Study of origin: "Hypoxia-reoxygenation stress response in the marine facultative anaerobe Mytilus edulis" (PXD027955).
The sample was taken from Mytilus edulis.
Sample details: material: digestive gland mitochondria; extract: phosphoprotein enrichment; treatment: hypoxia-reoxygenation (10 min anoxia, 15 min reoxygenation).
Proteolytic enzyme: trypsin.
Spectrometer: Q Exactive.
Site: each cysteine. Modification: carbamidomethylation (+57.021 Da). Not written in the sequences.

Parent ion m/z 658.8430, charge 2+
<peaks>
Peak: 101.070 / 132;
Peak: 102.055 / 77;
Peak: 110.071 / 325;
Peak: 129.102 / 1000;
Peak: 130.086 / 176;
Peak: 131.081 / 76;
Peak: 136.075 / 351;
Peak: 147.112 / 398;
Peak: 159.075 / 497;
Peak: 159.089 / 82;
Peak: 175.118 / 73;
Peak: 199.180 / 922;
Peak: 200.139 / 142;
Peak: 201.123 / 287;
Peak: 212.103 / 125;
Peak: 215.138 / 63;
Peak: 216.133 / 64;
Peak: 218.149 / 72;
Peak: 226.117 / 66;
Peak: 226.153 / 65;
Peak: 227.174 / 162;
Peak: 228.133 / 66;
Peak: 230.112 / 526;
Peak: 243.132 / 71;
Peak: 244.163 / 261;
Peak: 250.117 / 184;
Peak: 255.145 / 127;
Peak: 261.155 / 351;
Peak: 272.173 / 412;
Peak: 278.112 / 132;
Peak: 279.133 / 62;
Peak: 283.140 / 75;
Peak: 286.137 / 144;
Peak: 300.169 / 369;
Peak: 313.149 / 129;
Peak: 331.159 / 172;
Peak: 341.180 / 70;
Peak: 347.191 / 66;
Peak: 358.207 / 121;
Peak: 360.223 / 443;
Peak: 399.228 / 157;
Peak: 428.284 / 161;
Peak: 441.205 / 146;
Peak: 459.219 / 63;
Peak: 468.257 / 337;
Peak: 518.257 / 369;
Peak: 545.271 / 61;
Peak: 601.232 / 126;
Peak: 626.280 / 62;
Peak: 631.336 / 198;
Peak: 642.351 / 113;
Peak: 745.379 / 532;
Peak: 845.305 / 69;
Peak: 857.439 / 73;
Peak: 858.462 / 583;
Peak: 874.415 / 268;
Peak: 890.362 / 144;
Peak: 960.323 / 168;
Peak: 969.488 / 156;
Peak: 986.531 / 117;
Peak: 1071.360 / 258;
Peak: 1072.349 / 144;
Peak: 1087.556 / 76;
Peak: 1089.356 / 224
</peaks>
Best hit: TGATQINIGNAEK - almost certain, 98%
Theoretical neutral mass: 1315.6732 Da | Explained intensity: 41% | Bonds covered: 9 of 12 | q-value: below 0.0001 | Species: Mytilus edulis | Neutral mass: 1315.671 Da
Explained peaks:
mz,ion
101.070,Imm-Q
102.055,Imm-E
129.102,y1-H2O
130.086,y1-NH3
131.081,a2
147.112,y1
159.075,b2
212.103,b3-H2O
230.112,b3
313.149,b4-H2O
331.159,b4
347.191,y3
441.205,b5-H2O
459.219,b5
518.257,y5
631.336,y6
745.379,y7
858.462,y8
969.488,y9-NH3
986.531,y9
1087.556,y10